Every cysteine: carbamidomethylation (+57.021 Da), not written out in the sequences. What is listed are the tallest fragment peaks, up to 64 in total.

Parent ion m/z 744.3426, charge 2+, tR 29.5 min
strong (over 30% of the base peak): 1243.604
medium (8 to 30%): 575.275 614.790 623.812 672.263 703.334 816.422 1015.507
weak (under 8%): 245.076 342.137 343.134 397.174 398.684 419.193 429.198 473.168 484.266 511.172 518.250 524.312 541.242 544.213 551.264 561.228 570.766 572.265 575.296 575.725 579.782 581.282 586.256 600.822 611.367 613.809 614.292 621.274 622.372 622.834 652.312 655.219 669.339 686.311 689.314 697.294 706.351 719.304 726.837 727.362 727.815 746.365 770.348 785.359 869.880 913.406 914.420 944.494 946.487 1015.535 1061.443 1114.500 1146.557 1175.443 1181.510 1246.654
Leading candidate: DEPMAQIQGVEDR (confident, 99%)
Mods: none
Elemental formula: C60H98N18O24S
Bonds covered: 9 of 12
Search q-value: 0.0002
Termini: one end was not made by the enzyme
Residues the ladder does not order: D1-E2, E11-R13
Ions assigned:
b2: 245.076
y3: 419.193
b4: 473.168
y4: 518.250
b5: 544.213
y5: 575.275
internal PMAQIQ: 669.339
b6: 672.263
y6-NH3: 686.311
y6: 703.334
b7: 785.359
y7: 816.422
b8: 913.406
y8: 944.494
y9: 1015.507
y10: 1146.557
b11-NH3: 1181.510
y11: 1243.604

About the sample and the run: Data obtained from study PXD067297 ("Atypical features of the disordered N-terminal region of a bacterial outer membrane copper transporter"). Organism of origin: Caulobacter vibrioides NA1000. Experimental condition: strain: NA1000; medium: PYE. Digested with trypsin. Spectra were acquired on timsTOF Pro.